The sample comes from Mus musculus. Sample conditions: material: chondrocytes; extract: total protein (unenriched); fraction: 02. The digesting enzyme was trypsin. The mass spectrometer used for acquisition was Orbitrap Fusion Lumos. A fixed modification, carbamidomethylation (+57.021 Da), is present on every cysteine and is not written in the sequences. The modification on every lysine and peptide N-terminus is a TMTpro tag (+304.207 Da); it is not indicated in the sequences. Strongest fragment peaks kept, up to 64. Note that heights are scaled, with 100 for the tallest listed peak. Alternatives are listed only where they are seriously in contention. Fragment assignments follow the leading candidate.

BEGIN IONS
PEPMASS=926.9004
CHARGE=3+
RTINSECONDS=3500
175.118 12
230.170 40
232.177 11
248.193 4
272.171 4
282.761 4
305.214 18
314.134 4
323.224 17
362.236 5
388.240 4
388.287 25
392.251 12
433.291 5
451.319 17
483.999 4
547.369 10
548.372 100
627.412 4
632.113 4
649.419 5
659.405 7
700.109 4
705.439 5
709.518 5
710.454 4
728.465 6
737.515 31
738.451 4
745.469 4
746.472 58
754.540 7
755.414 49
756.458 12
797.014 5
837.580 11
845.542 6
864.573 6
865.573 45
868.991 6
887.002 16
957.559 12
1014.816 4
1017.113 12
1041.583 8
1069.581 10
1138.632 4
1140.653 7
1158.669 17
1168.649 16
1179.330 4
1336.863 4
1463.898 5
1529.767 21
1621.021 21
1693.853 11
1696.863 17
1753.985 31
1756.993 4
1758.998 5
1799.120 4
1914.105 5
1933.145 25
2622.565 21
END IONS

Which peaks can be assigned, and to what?
548.372	y2
746.472	y4
865.573	b2
737.515	b1
1621.021	b6
305.214	whole tag
451.319	y1
1158.669	y8
756.458	internal PPKE
1017.113	b10++
957.559	y12++
837.580	a2
1140.653	y8-H2O
659.405	internal PKE
845.542	y5
728.465	y4-H2O
709.518	a1
433.291	b2++
649.419	y3
1914.105	y12
627.412	internal PPK
314.134	internal EPS

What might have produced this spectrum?
KQPPKEPSEVPTPK, very strong, 99%

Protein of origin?
High mobility group protein HMG-I/HMG-Y (Q3TVP0), residues 31 to 44; the same sequence is also encoded elsewhere (other genes: 1).

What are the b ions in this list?
b1, b2, b6 and b10.

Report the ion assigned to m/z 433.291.
The signal at m/z 433.291 is annotated b2++: the first 2 residues (KQ), charge 2+.